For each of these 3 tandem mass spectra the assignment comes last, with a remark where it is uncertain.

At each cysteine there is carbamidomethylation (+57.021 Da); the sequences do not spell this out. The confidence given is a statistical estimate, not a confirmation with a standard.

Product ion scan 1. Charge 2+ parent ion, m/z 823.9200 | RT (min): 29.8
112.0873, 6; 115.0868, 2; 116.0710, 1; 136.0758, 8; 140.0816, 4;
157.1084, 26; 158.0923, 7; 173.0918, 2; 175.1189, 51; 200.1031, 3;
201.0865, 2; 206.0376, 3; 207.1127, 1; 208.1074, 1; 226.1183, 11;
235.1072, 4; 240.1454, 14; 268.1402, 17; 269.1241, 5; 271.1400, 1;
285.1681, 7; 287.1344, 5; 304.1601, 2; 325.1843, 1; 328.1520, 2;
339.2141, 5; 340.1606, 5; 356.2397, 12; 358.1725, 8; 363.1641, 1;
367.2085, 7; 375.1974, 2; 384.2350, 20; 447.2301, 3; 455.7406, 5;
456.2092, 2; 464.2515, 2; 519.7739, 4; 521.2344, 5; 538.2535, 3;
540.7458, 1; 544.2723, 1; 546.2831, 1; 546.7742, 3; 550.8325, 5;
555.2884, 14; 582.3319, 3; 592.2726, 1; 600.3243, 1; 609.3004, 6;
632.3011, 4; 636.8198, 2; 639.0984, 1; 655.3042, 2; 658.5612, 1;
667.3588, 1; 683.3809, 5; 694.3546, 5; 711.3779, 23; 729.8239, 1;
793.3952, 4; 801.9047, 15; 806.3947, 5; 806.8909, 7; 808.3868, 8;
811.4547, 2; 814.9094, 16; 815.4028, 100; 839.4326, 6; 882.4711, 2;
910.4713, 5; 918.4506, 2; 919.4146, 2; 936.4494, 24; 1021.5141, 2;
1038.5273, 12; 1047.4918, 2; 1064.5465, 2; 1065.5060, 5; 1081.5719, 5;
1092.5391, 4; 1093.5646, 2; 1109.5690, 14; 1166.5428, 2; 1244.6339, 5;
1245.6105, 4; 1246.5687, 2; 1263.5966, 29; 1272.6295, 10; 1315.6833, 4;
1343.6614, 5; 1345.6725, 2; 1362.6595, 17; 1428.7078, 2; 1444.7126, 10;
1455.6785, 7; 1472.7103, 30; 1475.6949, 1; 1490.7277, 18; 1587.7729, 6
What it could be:
  RQVPTEQAQAYAER: very likely, 90%
Theoretical neutral mass: 1645.8172 Da; Backbone bonds with an ion: 13 of 13; Neutral mass: 1645.825 Da
Assigned peaks: 112.0873 = imm. R-NH3 | 136.0758 = imm. Y | 157.1084 = y1-H2O | 158.0923 = y1-NH3 | 173.0918 = int AE-CO | 175.1189 = y1 | 200.1031 = int QA | 201.0865 = int AE | 207.1127 = int AY-CO | 235.1072 = int AY | 268.1402 = b2-NH3 | 271.1400 = int AQA | 285.1681 = b2 | 287.1344 = y2-NH3 | 304.1601 = y2 | 325.1843 = int QVP | 328.1520 = int PTE | 356.2397 = a3 | 358.1725 = y3-NH3 | 363.1641 = int QAY | 367.2085 = b3-NH3 | 375.1974 = y3 | 384.2350 = b3 | 447.2301 = b8-NH3^2+ | 455.7406 = b8^2+ | 456.2092 = int PTEQ | 519.7739 = b9^2+ | 521.2344 = y4-NH3 | 538.2535 = y4 | 546.2831 = b10-H2O^2+ | 546.7742 = b10-NH3^2+ | 555.2884 = b10^2+ | 582.3319 = b5 | 592.2726 = y5-NH3 | 609.3004 = y5 | 632.3011 = y11^2+ | 636.8198 = b11^2+ | 655.3042 = int PTEQAQ | 683.3809 = a6 | 694.3546 = b6-NH3 | 711.3779 = b6 | 808.3868 = y7 | 814.9094 = prec-H2O^2+ | 815.4028 = prec-NH3^2+ | 839.4326 = b7 | 910.4713 = b8 | 918.4506 = y8-H2O | 919.4146 = y8-NH3 | 936.4494 = y8 | 1021.5141 = b9-NH3 | 1038.5273 = b9 | 1047.4918 = y9-H2O | 1065.5060 = y9 | 1081.5719 = a10 | 1092.5391 = b10-NH3 | 1109.5690 = b10 | 1166.5428 = y10 | 1244.6339 = a11 | 1246.5687 = y11-NH3 | 1263.5966 = y11 | 1272.6295 = b11 | 1343.6614 = b12 | 1362.6595 = y12 | 1444.7126 = a13 | 1455.6785 = b13-NH3 | 1472.7103 = b13 | 1490.7277 = y13

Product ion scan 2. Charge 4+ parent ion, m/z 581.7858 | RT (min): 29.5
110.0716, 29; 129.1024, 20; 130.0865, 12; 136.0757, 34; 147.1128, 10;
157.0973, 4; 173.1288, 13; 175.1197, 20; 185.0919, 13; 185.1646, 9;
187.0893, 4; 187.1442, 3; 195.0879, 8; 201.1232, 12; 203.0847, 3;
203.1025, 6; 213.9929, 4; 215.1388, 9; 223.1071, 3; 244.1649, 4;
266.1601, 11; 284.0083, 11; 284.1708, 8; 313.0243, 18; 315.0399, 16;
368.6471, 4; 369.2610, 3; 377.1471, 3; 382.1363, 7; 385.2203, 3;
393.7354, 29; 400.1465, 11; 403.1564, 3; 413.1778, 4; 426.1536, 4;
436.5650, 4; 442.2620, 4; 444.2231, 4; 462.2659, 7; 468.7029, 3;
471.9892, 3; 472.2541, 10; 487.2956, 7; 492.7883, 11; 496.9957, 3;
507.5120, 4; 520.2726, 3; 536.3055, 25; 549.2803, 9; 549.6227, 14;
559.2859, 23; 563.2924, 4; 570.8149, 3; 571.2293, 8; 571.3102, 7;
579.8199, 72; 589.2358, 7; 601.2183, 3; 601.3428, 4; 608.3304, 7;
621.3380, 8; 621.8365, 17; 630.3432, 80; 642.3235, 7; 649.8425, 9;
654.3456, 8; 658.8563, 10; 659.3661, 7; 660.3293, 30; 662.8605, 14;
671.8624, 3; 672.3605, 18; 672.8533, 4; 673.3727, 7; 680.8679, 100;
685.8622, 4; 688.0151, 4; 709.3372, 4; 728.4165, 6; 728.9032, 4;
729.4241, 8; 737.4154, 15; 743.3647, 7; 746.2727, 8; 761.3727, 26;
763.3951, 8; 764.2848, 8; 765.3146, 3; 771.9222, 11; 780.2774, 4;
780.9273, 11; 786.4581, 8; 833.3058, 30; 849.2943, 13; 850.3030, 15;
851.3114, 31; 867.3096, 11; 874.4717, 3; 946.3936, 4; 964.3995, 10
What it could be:
  MMHGGSYSLTTSSTHKRSSLR: near certain, 99%
Theoretical neutral mass: 2323.1161 Da; Backbone bonds with an ion: 13 of 20; Neutral mass: 2323.114 Da
Assigned peaks: 110.0716 = imm. H | 136.0757 = imm. Y | 173.1288 = int SL-CO | 175.1197 = y1 | 185.0919 = int TT-H2O | 187.1442 = int LT-CO | 195.0879 = int HG | 201.1232 = int SL | 203.1025 = int TT | 215.1388 = int LT | 266.1601 = int HK | 382.1363 = b3-H2O | 400.1465 = b3 | 413.1778 = int SSTH | 442.2620 = y7^2+ | 462.2659 = y4 | 492.7883 = y8^2+ | 536.3055 = y9^2+ | 570.8149 = y10-H2O^2+ | 571.3102 = y10-NH3^2+ | 579.8199 = y10^2+ | 601.2183 = b6 | 601.3428 = y5-NH3 | 621.3380 = y11-H2O^2+ | 621.8365 = y11-NH3^2+ | 630.3432 = y11^2+ | 642.3235 = y18^3+ | 671.8624 = y12-H2O^2+ | 672.3605 = y12-NH3^2+ | 680.8679 = y12^2+ | 688.0151 = y19^3+ | 728.4165 = y13-H2O^2+ | 728.9032 = y13-NH3^2+ | 729.4241 = y6-NH3 | 737.4154 = y13^2+ | 746.2727 = b7-H2O | 764.2848 = b7 | 771.9222 = y14-H2O^2+ | 780.9273 = y14^2+ | 833.3058 = b8-H2O | 851.3114 = b8 | 946.3936 = b9-H2O | 964.3995 = b9

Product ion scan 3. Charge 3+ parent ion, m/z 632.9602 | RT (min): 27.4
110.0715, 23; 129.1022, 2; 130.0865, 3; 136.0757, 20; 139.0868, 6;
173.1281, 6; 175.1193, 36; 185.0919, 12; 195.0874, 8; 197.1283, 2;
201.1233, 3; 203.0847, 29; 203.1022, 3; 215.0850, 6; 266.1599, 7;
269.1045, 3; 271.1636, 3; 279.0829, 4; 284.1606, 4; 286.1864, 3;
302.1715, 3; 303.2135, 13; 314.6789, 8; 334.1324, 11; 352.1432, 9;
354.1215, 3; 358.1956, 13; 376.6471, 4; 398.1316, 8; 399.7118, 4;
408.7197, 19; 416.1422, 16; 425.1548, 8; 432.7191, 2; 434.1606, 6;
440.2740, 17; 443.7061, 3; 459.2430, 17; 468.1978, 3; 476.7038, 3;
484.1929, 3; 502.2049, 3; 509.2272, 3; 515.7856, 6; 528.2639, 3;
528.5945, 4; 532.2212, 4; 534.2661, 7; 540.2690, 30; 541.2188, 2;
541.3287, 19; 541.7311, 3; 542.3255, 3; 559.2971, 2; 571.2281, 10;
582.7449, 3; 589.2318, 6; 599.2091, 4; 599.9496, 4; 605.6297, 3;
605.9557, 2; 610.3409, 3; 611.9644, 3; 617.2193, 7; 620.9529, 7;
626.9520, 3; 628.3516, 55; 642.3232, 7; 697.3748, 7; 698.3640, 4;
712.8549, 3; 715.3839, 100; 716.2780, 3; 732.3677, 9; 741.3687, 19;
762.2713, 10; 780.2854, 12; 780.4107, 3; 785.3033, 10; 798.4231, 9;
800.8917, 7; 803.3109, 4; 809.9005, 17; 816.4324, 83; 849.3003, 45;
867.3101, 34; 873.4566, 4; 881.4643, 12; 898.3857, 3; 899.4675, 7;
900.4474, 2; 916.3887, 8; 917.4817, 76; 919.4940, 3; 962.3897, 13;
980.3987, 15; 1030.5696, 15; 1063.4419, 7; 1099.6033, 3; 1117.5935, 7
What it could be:
  M[Oxidation]MHGGSYSLTTSSTHKR: toss-up, 60%
  MM[Oxidation]HGGSYSLTTSSTHKR: toss-up, 40%
The doubt is over which residue is modified.
Neutral mass: 1895.859 Da
Assigned peaks for the leading candidate: 110.0715 = imm. H | 136.0757 = imm. Y | 173.1281 = int SL-CO | 175.1193 = y1 | 185.0919 = int TT-H2O | 195.0874 = int HG | 201.1233 = int SL | 203.1022 = int TT | 215.0850 = b2-CH4SO | 266.1599 = int HK | 269.1045 = int MH | 271.1636 = y4^2+ | 279.0829 = b2 | 284.1606 = int SLT-H2O | 286.1864 = y2-NH3 | 302.1715 = int SLT | 303.2135 = y2 | 314.6789 = y5^2+ | 352.1432 = b3-CH4SO | 358.1956 = y6^2+ | 398.1316 = b3-H2O | 399.7118 = y7-H2O^2+ | 408.7197 = y7^2+ | 416.1422 = b3 | 425.1548 = b8-H2O^2+ | 434.1606 = b8^2+ | 440.2740 = y3 | 459.2430 = y8^2+ | 515.7856 = y9^2+ | 532.2212 = b10-H2O^2+ | 540.2690 = y15^3+ | 541.2188 = b10^2+ | 541.3287 = y4 | 559.2971 = y10^2+ | 582.7449 = b11-H2O^2+ | 599.2091 = b6-H2O | 610.3409 = y5-H2O | 617.2193 = b6 | 626.9520 = prec-H2O^3+ | 628.3516 = y5 | 697.3748 = y6-H2O | 698.3640 = y6-NH3 | 712.8549 = y13^2+ | 715.3839 = y6 | 716.2780 = b7-CH4SO | 732.3677 = y14-H2O^2+ | 741.3687 = y14^2+ | 762.2713 = b7-H2O | 780.2854 = b7 | 798.4231 = y7-H2O | 800.8917 = y15-H2O^2+ | 803.3109 = b8-CH4SO | 809.9005 = y15^2+ | 816.4324 = y7 | 849.3003 = b8-H2O | 867.3101 = b8 | 899.4675 = y8-H2O | 900.4474 = y8-NH3 | 917.4817 = y8 | 962.3897 = b9-H2O | 980.3987 = b9 | 1030.5696 = y9 | 1063.4419 = b10-H2O | 1117.5935 = y10

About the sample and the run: Sampled organism(s): Homo sapiens. enzyme=trypsin. Precursors were fragmented using HCD.